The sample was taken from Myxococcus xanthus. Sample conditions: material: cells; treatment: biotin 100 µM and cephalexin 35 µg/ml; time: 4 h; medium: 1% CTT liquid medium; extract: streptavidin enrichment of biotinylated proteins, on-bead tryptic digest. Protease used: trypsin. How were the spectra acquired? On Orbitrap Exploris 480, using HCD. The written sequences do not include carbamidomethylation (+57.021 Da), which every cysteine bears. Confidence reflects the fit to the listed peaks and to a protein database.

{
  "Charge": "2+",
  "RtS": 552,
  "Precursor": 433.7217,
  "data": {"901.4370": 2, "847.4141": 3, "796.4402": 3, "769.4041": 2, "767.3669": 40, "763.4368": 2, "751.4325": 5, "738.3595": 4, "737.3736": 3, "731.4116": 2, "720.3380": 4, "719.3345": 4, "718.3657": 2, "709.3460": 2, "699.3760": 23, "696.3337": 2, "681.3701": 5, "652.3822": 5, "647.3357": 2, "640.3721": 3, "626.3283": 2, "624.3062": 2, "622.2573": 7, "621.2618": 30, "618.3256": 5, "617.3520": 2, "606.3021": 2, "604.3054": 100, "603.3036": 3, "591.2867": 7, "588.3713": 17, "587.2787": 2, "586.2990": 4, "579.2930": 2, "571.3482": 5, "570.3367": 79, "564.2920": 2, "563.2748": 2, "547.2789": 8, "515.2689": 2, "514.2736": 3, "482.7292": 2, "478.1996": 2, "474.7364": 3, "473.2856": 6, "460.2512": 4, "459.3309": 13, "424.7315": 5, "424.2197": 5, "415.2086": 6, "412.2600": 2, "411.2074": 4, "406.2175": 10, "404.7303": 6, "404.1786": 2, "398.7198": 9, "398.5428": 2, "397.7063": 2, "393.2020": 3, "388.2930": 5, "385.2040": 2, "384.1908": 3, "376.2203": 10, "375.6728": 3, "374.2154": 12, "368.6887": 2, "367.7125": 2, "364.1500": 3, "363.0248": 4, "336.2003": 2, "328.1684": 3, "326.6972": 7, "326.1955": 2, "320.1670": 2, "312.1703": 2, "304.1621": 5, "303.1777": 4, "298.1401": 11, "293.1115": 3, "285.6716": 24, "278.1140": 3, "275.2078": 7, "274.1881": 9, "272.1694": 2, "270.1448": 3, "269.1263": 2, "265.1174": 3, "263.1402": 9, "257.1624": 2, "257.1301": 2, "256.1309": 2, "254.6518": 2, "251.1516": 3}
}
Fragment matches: 274.1881: y2 +VR, 460.2512: y4 +GE, 547.2789: y5 +S, 604.3054: y6 +G, 767.3669: y7 +Y, 384.1908: y7^2+, 263.1402: b2 +VY, 257.1624: y2-NH3, 586.2990: y6-H2O, 587.2787: y6-NH3, 375.6728: y7-NH3^2+
Suggested sequence: VYGSGEVR
Chance of being right: 0.99
Modified residues: none
Formula: C37H59N11O13
Calculated monoisotopic mass: 865.4294 Da
Share of listed intensity explained: 28%
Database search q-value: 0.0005
Protein match: Isocitrate/isopropylmalate dehydrogenase family protein (HNV28_04465, A0A4Y6CGU2)
Location: 306-313
Stretches of unproven order: G5-E6, V7-R8
Apparently also in the isolation window: GGYEALKK [z=2] - 275.2078: y2, 278.1140: b3, 388.2930: y3, 459.3309: y4, 588.3713: y5, 751.4325: y6